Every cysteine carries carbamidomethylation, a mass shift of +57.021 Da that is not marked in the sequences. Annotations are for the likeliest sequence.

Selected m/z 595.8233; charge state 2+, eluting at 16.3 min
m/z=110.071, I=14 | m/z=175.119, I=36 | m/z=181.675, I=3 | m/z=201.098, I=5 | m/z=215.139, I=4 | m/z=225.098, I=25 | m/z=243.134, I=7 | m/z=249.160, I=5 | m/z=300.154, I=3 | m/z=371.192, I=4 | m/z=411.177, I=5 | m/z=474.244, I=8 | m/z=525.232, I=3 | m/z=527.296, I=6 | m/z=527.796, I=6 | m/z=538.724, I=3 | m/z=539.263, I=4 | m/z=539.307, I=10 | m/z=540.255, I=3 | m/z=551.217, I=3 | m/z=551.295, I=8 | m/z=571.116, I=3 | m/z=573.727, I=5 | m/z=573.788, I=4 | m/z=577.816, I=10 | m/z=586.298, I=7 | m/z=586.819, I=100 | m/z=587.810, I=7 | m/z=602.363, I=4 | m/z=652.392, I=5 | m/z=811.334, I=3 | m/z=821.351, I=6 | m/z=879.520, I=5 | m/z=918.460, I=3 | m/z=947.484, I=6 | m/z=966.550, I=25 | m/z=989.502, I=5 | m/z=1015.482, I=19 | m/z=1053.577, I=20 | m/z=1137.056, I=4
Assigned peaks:
ion	m/z
y(1)	175.119
y(4)	539.307
y(5)	652.392
y(7)	879.520
y(8)	966.550
y(9)	1053.577
y(9)(2+)	527.296
b(2)	225.098
b(5)	539.263
precursor-H2O(2+)	586.819
H immonium	110.071
y(9)(2+) iso1	527.796
Peptide: HSSNLIQHVR (prob. 0.99)
Mods: none
Formula: C50H83N19O15
Theoretical neutral mass: 1189.6316 Da
Intensity explained: 63%
Bond coverage: 6 of 9
Measured neutral mass: 1189.632 Da

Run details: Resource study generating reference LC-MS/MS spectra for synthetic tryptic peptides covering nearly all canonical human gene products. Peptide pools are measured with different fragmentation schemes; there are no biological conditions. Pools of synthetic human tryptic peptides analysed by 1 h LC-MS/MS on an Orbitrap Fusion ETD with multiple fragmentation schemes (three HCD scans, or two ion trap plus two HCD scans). Recorded for this sample: run type: standard. Fragmentation | HCD. Sample: chemically synthesised peptides.